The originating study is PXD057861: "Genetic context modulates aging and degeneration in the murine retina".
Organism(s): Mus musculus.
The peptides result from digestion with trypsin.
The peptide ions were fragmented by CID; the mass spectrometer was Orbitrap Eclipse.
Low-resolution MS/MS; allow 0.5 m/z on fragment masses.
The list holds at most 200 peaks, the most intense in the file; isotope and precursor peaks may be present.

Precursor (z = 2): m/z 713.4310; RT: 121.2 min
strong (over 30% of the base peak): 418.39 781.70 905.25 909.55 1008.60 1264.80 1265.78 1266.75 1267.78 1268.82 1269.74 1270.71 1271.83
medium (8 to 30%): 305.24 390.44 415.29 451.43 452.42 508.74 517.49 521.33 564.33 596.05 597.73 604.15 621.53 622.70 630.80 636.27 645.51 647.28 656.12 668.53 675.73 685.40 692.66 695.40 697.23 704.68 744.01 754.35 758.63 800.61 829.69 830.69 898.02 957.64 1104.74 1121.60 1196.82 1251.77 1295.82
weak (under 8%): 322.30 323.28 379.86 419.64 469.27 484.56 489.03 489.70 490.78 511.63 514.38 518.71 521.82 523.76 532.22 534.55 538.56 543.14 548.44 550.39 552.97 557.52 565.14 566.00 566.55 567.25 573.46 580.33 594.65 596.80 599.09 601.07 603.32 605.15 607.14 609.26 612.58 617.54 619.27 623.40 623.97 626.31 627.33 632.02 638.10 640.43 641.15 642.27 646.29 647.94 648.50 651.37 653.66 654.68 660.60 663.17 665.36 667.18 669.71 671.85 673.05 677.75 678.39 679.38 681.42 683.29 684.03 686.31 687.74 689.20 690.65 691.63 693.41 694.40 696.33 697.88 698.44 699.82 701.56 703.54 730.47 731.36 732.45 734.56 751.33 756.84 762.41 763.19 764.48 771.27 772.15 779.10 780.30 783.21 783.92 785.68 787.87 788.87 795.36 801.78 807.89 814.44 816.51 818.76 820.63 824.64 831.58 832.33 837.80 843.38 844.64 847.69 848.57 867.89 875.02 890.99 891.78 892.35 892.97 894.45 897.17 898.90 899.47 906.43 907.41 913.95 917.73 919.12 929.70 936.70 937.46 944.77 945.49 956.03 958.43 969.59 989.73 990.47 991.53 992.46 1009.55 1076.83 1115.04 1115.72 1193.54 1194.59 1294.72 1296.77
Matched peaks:
322.30: y2
469.27: y3
668.53: y5
781.70: y6
909.55: y7
1008.60: y8
418.39: b1
517.49: b2
645.51: b3
758.63: b4
829.69: b5
957.64: b6
1104.74: b7
1251.77: b8
305.24: y2-NH3
390.44: a1
617.54: a3
704.68: p-H2O++
669.71: y5 M+1
830.69: b5 M+1
1009.55: y8 M+1
Best candidate: (tmtpro)-LVQIAQFFR
Probability correct: 0.99
Calculated monoisotopic mass: 1424.8465 Da
Precursor mass error: +0.7 ppm
Share of listed intensity explained: 24%
Protein's organism: Mus musculus
Precursor neutral mass: 1424.847 Da
Order not shown by the fragments: none